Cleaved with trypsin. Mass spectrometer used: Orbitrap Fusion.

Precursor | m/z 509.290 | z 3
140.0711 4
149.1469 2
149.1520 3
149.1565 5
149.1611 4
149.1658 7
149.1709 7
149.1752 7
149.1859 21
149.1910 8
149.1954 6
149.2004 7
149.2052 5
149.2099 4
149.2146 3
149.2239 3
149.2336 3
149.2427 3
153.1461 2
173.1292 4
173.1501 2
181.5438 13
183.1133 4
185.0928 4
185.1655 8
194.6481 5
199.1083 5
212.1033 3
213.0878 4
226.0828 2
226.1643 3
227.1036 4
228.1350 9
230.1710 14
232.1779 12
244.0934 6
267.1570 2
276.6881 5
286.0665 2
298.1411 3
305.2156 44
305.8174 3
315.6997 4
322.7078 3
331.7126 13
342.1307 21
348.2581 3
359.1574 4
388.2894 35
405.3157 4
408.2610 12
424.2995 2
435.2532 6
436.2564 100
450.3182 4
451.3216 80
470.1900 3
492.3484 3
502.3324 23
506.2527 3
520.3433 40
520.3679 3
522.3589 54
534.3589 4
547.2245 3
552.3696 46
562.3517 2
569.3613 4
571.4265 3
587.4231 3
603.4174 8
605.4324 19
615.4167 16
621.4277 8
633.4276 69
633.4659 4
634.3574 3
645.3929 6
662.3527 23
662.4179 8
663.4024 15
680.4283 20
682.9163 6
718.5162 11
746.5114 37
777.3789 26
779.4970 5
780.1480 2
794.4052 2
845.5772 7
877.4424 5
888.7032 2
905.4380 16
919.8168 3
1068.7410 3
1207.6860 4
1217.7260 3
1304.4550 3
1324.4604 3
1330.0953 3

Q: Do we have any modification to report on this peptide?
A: Yes; a TMTpro tag on the N-terminus and a TMTpro tag on K8.

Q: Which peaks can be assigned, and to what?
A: [(451.3216, "y1 +K[+304.2071]"), (226.1643, "y1^2"), (522.3589, "y2 +A"), (621.4277, "y3 +V"), (436.2564, "b1 +[+304.2071]-M"), (662.3527, "b3 +PE"), (777.3789, "b4 +D"), (905.4380, "b5 +Q"), (603.4174, "y3-H2O"), (408.2610, "a1"), (634.3574, "a3"), (877.4424, "a5"), (342.1307, "int(PED)"), (470.1900, "int(PEDQ)"), (305.2156, "cleaved tag")]

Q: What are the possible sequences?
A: [+304.2071]-MPEDQVAK[+304.2071]
Certainty: secure, 98%

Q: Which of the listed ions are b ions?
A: b1, b3, b4 and b5.

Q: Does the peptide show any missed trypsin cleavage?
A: No missed cleavages.